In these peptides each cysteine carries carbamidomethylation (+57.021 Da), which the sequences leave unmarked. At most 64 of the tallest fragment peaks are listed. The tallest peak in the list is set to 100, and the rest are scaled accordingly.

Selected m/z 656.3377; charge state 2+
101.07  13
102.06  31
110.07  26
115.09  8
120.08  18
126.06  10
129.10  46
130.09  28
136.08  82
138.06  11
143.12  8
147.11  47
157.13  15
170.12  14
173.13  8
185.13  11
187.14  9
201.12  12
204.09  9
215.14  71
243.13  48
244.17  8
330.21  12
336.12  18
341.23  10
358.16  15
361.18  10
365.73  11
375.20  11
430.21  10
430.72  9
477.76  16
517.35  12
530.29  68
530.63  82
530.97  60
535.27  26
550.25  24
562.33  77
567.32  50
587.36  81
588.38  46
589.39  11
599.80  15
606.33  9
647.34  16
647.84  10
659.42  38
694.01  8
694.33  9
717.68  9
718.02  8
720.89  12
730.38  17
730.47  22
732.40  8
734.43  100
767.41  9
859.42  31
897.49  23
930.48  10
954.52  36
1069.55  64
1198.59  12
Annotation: y7 (734.43), imm. Y (136.08), y6 (587.36), a2 (215.14), y10 (1069.55), b2 (243.13), y1 (147.11), y1-H2O (129.10), y9 (954.52), imm. E (102.06), y1-NH3 (130.09), y10++ (535.27), y8 (897.49), imm. F (120.08), internal-DGY (336.12), y9++ (477.76), y11++ (599.80), b3 (358.16), y11 (1198.59)
Best hit: LEDGYFGGARVK - firm
PTMs: none; Calculated mass: 1310.6619 Da; Precursor error: -0.8 ppm; Explained intensity: 47%; Bond coverage: 7 of 11; From protein: Phosphorylase b kinase regulatory subunit alpha, liver isoform (PHKA2, P46019); Location: 589-600; Order not shown by the fragments: G7-V11

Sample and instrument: Sample: Homo sapiens. Sample details: method: Q Exactive, LC-MS/MS. The peptides result from digestion with trypsin. Spectra were acquired by HCD fragmentation.